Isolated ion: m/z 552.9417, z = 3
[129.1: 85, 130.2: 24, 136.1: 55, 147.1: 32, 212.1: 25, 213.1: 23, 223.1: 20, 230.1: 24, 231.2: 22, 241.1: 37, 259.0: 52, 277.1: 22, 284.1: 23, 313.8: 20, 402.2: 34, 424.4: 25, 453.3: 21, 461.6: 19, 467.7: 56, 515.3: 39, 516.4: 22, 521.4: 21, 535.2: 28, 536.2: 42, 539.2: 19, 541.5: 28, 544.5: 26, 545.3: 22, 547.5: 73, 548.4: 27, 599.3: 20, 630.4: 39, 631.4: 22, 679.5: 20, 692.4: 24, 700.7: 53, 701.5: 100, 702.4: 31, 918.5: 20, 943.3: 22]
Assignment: KTPNNPSCNADLINR (prob. 90%)
Bond coverage: 6 of 14
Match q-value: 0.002
From protein: Voltage-dependent calcium channel subunit alpha-2/delta-1 (CACNA2D1, P54289)
Location: 690-704
Observed mass: 1655.803 Da
Order not fixed by the main ion series: K1-T2, P3-S7, C8-N9, I13-R15
What each peak is: [(701.5, "y6"), (630.4, "y5"), (515.3, "y4"), (402.2, "y3"), (702.4, "y6 13C"), (212.1, "b2-H2O or b4-H2O 2+"), (230.1, "b2"), (918.5, "y8")]

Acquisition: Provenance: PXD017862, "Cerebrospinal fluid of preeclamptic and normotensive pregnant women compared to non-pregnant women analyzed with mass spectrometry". Organism: Homo sapiens. Proteins were digested with trypsin. Run on Orbitrap Fusion Lumos, fragmented with HCD. Low-resolution MS/MS; allow 0.5 m/z on fragment masses.